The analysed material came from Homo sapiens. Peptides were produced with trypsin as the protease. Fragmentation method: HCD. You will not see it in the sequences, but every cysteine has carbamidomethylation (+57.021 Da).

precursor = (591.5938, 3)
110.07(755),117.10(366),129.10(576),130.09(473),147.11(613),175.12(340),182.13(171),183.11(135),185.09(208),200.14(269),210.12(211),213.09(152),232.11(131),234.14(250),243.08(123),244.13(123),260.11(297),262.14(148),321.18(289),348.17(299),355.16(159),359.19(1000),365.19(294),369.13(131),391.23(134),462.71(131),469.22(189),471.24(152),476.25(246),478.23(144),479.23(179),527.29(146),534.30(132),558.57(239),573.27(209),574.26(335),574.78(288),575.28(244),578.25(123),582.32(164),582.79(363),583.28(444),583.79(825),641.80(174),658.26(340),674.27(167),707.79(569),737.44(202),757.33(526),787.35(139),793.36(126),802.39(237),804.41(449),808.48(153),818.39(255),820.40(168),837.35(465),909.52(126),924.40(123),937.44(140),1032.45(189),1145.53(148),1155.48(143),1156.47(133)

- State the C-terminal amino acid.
  Lysine, i.e. K.

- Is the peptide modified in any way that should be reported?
  Negative.

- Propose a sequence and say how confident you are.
  VCACHLCGGRQDPDK
Match probability: 0.99

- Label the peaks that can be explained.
  147.11 is y_1, 262.14 is y_2, 359.19 is y_3, 1032.45 is y_9, 1145.53 is y_10, 573.27 is y_10^2, 641.80 is y_11^2, 757.33 is y_13^2, 837.35 is y_14^2, 558.57 is y_14^3, 260.11 is b_2, 707.79 is b_12^2, 129.10 is y_1-H2O, 130.09 is y_1-NH3, 244.13 is y_2-H2O, 232.11 is a_2, 369.13 is int(ACH), 110.07 is H immonium